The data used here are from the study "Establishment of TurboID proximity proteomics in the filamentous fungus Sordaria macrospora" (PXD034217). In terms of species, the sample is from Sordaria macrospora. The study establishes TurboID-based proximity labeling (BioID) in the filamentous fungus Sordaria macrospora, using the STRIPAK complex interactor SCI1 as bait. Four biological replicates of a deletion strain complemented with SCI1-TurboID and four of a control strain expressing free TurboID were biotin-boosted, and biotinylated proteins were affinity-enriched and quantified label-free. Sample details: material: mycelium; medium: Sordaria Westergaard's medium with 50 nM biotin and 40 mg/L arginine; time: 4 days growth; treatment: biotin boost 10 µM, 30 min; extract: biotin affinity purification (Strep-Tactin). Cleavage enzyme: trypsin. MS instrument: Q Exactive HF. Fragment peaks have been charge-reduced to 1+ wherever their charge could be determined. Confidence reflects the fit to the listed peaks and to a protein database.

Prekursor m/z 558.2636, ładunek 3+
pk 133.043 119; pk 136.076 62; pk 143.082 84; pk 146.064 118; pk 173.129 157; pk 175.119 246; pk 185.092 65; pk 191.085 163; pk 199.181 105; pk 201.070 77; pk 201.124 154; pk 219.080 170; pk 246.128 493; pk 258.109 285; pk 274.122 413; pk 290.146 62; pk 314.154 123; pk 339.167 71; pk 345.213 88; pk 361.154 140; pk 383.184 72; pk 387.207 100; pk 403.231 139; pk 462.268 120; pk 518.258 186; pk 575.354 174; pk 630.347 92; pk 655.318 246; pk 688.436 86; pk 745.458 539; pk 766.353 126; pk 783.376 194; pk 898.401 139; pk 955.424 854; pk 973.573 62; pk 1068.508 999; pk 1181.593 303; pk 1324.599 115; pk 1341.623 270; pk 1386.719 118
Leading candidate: MSIC(cam)ILGDQHDIDR (confidence 0.99)
PTMs: carbamidomethylation on C4
Elemental formula: C68H113N21O24S2
Monoisotopic mass: 1671.7709 Da
Precursor mass error: -1.1 ppm
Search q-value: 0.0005
Neutral mass: 1671.769 Da
Peptide ends: one end was not made by the enzyme
Residues the ladder does not order: M1-S2
Peaks accounted for:
y1 175.119
y2 290.146
y3 403.231
y4 518.258
y5 655.318
y6 783.376
y7 898.401
y8 955.424
y9 1068.508
y10 1181.593
y11 1341.623
b2 219.080
y6-NH3 766.353
y6-H2O²⁺ 383.184
y11-NH3 1324.599
b2-H2O 201.070
b3-H2O 314.154
a2 191.085
internal-SI-CO 173.129
internal-SI 201.124
internal-IC(cam)-CO 246.128
internal-IC(cam) 274.122
internal-SIC(cam) 361.154
internal-IC(cam)I 387.207
imm C(cam) 133.043